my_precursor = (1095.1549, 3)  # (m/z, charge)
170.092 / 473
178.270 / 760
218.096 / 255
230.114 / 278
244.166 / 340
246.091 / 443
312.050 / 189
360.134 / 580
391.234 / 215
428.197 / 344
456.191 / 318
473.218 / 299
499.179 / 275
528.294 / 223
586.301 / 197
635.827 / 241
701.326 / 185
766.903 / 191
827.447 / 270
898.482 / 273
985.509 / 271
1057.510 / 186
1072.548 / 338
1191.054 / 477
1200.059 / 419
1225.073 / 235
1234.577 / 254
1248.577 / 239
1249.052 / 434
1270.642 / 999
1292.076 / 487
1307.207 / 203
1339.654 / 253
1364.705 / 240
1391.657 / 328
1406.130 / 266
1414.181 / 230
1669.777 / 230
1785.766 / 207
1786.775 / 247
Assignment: NMGGLLDSPDGNDVLSSSSS[Phospho]PTSSAGELHFPK
Probability: 65%
Close rivals: NMGGLLDSPDGNDVLSSS[Phospho]SSPTSSAGELHFPK 10%; NMGGLLDSPDGNDVLSSSS[Phospho]SPTSSAGELHFPK 5%; NMGGLLDSPDGNDVLSS[Phospho]SSSPTSSAGELHFPK 5%
Too few site-determining ions to place the modification firmly.
Observed mass: 3282.443 Da
Annotated peaks, assuming the first:
- 218.096: a2
- 244.166: y2
- 246.091: b2
- 360.134: b4
- 391.234: y3
- 456.191: b5-NH3
- 473.218: b5
- 499.179: PDGND internal
- 528.294: y4
- 586.301: b6
- 635.827: y12++
- 701.326: b7
- 827.447: y7
- 898.482: y8
- 985.509: y9
- 1072.548: y10
- 1270.642: y12
- 1292.076: y25++
- 1339.654: y13-H3PO4
- 1406.130: y27++
- 1785.766: y17
- 1786.775: y17 13C

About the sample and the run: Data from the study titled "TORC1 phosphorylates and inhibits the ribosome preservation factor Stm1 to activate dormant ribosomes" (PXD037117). Species in the dataset: Saccharomyces cerevisiae and Homo sapiens. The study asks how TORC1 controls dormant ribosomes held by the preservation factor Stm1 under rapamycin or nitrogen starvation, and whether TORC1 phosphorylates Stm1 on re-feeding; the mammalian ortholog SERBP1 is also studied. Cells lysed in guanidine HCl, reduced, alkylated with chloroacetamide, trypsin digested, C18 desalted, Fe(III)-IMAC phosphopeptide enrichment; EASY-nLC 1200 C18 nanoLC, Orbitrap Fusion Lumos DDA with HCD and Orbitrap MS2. Conditions of this sample: extract: phosphopeptides (Fe(III)-IMAC enrichment). Acquired on Orbitrap Fusion Lumos.